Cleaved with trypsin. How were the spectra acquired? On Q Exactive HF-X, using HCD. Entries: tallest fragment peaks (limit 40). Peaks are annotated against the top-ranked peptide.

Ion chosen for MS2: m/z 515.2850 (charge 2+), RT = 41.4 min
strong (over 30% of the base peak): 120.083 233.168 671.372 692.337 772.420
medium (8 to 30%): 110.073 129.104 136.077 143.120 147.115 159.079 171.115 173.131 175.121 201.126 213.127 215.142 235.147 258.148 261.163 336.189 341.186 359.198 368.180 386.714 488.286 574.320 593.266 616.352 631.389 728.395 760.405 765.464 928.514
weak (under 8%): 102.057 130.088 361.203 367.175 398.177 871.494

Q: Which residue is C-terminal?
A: It is arginine (R).

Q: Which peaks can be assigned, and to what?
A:
y1+	175.121
y2+	361.203
y4+	574.320
y5+	671.372
y5++	336.189
y6+	772.420
y6++	386.714
y7+	871.494
y8+	928.514
b2+	159.079
b3+	258.148
b4+	359.198
b4-H2O+	341.186
int VT-CO	173.131
int VT	201.126

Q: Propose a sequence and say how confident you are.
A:
1. TGVTPNVWR (very high)

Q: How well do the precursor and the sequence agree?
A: Compared with the calculated m/z (515.2774), the error amounts to +14.7 ppm.

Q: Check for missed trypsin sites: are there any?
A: No, none.